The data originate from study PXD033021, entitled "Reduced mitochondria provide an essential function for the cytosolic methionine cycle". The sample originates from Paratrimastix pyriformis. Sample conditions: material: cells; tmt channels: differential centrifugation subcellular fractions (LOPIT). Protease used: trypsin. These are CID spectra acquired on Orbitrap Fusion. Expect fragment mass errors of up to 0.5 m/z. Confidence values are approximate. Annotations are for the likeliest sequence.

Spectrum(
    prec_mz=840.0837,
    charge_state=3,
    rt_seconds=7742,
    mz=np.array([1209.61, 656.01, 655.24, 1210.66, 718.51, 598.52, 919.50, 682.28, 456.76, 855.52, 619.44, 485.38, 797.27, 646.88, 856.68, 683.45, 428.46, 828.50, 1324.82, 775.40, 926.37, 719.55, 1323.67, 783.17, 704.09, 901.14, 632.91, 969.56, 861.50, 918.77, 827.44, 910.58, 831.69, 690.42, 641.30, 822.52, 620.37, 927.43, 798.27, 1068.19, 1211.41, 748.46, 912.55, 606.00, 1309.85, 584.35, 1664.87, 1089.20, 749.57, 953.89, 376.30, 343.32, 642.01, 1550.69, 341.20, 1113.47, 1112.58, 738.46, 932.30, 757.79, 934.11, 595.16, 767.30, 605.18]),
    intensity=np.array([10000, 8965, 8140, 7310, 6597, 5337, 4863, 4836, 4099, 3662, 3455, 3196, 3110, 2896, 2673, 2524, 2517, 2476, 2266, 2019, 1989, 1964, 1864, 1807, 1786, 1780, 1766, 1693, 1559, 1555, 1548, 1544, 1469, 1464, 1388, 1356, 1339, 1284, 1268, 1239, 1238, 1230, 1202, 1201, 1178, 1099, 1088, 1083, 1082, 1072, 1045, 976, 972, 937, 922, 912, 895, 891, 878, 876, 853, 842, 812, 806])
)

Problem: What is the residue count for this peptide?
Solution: It contains 19 residues.

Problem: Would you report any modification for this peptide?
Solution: Yep: a TMT 6/10/11-plex tag on the N-terminus.

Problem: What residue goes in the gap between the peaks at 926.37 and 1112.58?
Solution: The gap is 186.21, which matches tryptophan (W), residue mass 186.08.

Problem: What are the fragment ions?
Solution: 682.28 y5, 926.37 y7 +ED, 1112.58 y8 +W, 1209.61 y9 +P, 605.18 y9++, 1323.67 y10 +N, 775.40 y12++ +PE, 901.14 y15++ +HGG, 343.32 b1 +(+229.16)-I, 619.44 b3 +LY, 718.51 b4 +V, 855.52 b5 +H, 912.55 b6 +G, 456.76 b6++, 969.56 b7 +G, 485.38 b7++, 598.52 b9++ +PE, 1309.85 b10 +N, 655.24 b10++, 704.09 b11++ +P, 861.50 b13++ +WE, 428.46 b5++ or a2, 595.16 y4 or y15-H2O+++, 797.27 y6 or b12++, 620.37 b3 M+1, 683.45 y5 M+1, 719.55 b4 M+1, 927.43 y7 M+1, 1210.66 y9 M+1

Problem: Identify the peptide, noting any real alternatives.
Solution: (+229.16)-ILYVHGGPENPWEDSWSFR
Probability: 0.99

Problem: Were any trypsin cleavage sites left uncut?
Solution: Count: 0.